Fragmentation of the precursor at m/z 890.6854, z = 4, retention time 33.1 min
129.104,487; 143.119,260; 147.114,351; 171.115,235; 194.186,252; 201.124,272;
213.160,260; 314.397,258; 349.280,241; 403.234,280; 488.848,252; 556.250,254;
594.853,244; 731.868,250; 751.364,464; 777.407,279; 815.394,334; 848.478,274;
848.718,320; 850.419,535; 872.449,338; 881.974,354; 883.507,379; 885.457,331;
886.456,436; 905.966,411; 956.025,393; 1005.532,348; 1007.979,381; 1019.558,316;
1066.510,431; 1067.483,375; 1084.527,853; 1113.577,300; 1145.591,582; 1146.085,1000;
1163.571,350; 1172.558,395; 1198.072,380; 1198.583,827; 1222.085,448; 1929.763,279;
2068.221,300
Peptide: ATFKDGMVTDVGGINDQSFNEGAWNGLQKFGQK
Probability correct: 0.60
Measured neutral mass: 3558.712 Da
Peak annotations:
129.104,487 (y1-H2O); 143.119,260 (?); 147.114,351 (y1); 171.115,235 (?); 194.186,252 (?); 201.124,272 (?);
213.160,260 (?); 314.397,258 (?); 349.280,241 (?); 403.234,280 (?); 488.848,252 (?); 556.250,254 (?);
594.853,244 (?); 731.868,250 (y13++); 751.364,464 (?); 777.407,279 (?); 815.394,334 (?); 848.478,274 (?);
848.718,320 (?); 850.419,535 (b8); 872.449,338 (?); 881.974,354 (?); 883.507,379 (?); 885.457,331 (?);
886.456,436 (?); 905.966,411 (?); 956.025,393 (?); 1005.532,348 (?); 1007.979,381 (?); 1019.558,316 (y9);
1066.510,431 (?); 1067.483,375 (?); 1084.527,853 (y19++); 1113.577,300 (?); 1145.591,582 (?); 1146.085,1000 (?);
1163.571,350 (y32+++); 1172.558,395 (?); 1198.072,380 (y22++); 1198.583,827 (y22++ 13C); 1222.085,448 (?); 1929.763,279 (?);
2068.221,300 (?)

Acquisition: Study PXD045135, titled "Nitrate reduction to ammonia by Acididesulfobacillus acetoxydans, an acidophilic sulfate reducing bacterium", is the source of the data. organism=Acididesulfobacillus acetoxydans. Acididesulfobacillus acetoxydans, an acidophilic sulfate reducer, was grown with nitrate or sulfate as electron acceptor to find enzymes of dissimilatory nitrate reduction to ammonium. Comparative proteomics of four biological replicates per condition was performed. The sample: strain: DSM 29876; material: cells; medium: anoxic basal medium with glycerol and yeast extract; time: mid-exponential phase; treatment: sulfate as electron acceptor (20 mM sulfate). Proteolysis: trypsin. The instrument in this experiment was Orbitrap Exploris 480; ions were fragmented by HCD.